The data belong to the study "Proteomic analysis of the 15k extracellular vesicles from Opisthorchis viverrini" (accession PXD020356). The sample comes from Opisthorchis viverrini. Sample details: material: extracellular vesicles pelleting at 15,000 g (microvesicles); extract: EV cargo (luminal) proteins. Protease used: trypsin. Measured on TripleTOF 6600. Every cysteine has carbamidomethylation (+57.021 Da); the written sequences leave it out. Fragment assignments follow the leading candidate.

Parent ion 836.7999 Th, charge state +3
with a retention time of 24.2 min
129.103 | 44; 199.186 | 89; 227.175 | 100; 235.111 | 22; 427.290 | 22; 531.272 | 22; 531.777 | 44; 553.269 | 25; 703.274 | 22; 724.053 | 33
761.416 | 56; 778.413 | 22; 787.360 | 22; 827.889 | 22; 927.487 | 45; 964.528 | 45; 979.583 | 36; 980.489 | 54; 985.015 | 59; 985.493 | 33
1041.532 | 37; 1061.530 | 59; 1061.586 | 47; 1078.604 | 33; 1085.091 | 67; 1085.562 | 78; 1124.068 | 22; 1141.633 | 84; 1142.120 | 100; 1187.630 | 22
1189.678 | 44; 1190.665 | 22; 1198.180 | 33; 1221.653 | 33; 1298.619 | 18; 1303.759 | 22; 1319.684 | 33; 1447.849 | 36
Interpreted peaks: y9 964.53 | y10 +P 1061.59 | y11 +K 1189.68 | y17^2+ 927.49 | y18^2+ +D 985.02 | y19^2+ +L 1041.53 | y20^2+ +S 1085.09 | y21^2+ +L 1141.63 | y21^3+ 761.42 | y22^2+ +L 1198.18 | b2 +LL 227.18 | b4 +LS 427.29 | b10 1078.60 | b13 +QIK 1447.85 | y1-H2O 129.10 | y7-H2O 778.41 | a2 199.19
Best hit: LLLSLDNTHAQIKPPAGSDVYKK [fairly high]
Mods: none
Molecular formula: C113H186N30O34
Share of listed intensity explained: 54%
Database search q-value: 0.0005
Order taken from the database: N7-A10, Q11-I12, P15-K23